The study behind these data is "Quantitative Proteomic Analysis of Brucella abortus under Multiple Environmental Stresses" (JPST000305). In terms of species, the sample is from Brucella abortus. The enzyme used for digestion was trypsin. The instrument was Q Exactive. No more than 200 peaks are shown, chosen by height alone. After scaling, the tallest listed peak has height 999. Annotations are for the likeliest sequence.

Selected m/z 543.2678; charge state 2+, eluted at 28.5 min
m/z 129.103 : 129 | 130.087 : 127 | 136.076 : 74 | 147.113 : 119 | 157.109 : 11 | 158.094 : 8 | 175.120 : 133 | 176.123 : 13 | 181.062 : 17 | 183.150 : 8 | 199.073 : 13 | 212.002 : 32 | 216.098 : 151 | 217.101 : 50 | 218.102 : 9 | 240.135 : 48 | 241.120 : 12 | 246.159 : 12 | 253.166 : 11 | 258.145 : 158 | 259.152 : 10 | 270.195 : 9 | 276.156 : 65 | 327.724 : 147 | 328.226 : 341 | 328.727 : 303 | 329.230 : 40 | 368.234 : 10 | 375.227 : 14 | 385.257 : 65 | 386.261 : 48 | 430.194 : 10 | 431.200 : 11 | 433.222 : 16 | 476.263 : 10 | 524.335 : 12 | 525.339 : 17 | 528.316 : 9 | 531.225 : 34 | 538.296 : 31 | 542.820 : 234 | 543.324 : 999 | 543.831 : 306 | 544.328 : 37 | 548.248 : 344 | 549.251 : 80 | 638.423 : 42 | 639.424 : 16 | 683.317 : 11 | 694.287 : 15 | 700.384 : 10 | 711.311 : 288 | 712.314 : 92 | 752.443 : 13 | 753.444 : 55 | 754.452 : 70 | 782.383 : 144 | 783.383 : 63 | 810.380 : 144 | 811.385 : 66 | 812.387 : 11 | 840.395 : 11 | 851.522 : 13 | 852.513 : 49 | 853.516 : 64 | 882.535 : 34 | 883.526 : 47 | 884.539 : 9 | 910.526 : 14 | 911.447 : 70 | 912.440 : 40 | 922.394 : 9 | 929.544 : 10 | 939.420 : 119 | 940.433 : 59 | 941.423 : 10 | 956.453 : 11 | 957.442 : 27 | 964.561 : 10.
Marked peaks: 129.103 (y(1)-H2O), 130.087 (y(1)-NH3), 136.076 (immonium Y), 147.113 (y(1)), 258.145 (y(2)-H2O), 276.156 (y(2)), 375.227 (y(3)), 433.222 (b(3)), 531.225 (b(4)-NH3), 548.248 (b(4)), 549.251 (b(4) 13C), 683.317 (a(5)), 694.287 (b(5)-NH3), 711.311 (b(5)), 712.314 (b(5) 13C), 782.383 (a(6)), 783.383 (a(6) 13C), 810.380 (b(6)), 811.385 (b(6) 13C), 812.387 (b(6) 13C2), 922.394 (b(7)-NH3), 939.420 (b(7))
Call: RFEDYVEK
Match probability: 99%
Not ruled out: none
PTMs: none; Mass error: +2.0 ppm; Cleavages seen: 5 of 7; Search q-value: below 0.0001; From protein: Glycine--tRNA ligase beta subunit (glyS, Q57EW1); Protein positions: 205-212; Organism: Brucella abortus; Neutral mass: 1084.521 Da; Stretches of unproven order: R1-E3